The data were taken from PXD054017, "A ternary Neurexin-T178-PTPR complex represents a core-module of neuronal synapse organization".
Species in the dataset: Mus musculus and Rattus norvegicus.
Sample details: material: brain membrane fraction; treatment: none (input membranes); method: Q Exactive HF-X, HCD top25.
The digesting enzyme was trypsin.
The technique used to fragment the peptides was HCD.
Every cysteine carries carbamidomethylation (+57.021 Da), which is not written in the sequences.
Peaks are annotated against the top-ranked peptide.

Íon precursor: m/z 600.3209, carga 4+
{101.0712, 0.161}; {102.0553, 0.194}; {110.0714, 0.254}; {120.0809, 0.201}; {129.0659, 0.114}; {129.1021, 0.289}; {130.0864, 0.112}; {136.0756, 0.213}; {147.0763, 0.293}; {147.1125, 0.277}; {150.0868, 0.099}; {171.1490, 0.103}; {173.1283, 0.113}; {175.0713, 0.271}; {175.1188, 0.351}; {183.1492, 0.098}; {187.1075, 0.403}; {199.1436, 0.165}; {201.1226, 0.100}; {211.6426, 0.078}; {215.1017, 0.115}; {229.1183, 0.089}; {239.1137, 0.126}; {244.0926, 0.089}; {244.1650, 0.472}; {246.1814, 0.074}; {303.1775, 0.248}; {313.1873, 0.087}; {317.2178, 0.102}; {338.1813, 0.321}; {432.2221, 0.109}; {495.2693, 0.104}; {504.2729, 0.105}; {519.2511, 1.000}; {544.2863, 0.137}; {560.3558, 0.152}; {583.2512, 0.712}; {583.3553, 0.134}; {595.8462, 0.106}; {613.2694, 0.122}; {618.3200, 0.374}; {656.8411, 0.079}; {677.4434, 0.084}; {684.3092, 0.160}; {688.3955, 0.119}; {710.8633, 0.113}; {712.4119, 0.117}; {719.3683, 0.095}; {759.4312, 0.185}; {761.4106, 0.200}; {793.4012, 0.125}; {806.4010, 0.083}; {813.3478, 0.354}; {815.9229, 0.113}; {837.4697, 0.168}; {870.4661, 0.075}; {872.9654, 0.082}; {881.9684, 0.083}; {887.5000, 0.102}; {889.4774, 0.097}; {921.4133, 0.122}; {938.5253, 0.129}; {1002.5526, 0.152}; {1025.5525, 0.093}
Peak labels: 175.1188 = y1 +R | 303.1775 = y2 +Q | 432.2221 = y3 +E | 519.2511 = y4 +S | 618.3200 = y5 +V | 719.3683 = y6 +T | 806.4010 = y7 +S | 175.0713 = b2 +SS | 881.9684 = b17-H2O(2+) | 147.0763 = a2 | 101.0712 = immonium Q | 102.0553 = immonium E | 110.0714 = immonium H
What it could be:
* SSPTDKHTLVKGIIDSTVSEQR | 0.90
Chemical formula: C101H172N30O37 | Monoisotopic mass: 2397.2500 Da | Observed mass: 2397.254 Da | Order taken from the database: P3-D15